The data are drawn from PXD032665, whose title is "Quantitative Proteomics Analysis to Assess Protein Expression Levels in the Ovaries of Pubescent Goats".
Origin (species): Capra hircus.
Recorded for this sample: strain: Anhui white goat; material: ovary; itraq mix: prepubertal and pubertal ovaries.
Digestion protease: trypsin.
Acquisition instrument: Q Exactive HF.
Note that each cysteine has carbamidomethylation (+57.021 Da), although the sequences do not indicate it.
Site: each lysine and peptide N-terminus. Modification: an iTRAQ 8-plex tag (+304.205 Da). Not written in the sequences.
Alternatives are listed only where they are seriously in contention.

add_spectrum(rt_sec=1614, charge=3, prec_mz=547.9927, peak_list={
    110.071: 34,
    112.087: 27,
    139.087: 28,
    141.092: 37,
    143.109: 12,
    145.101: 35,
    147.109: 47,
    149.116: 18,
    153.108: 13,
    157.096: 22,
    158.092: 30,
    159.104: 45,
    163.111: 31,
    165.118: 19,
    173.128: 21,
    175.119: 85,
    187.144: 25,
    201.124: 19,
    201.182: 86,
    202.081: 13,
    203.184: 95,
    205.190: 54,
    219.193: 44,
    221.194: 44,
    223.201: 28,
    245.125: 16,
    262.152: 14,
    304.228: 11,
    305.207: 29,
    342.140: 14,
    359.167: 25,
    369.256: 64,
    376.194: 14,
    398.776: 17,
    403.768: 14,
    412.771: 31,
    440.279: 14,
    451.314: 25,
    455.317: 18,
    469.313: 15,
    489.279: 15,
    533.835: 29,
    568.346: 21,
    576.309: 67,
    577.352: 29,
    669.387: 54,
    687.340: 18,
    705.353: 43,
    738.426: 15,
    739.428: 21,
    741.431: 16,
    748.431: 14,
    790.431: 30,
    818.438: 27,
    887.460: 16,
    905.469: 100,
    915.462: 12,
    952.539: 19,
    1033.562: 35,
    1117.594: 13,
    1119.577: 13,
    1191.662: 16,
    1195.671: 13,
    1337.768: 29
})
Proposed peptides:
1) KSLESINSR 99%
Mods: only the fixed ones
Formula: C56[13C]14H124N20[15N]2O22
Theoretical neutral mass: 1640.9671 Da
Error: -6.6 ppm
Explained intensity: 37%
Backbone bonds with an ion: 8 of 8
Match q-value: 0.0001
Measured neutral mass: 1640.956 Da
Fragment matches: 175.119 y1; 262.152 y2; 376.194 y3; 489.279 y4; 576.309 y5; 705.353 y6; 818.438 y7; 905.469 y8; 369.256 b1^2; 412.771 b2^2; 469.313 b3^2; 533.835 b4^2; 577.352 b5^2; 158.092 y1-NH3; 245.125 y2-NH3; 359.167 y3-NH3; 687.340 y6-H2O; 887.460 y8-H2O; 403.768 b2-H2O^2; 568.346 b5-H2O^2; 112.087 imm. R-NH3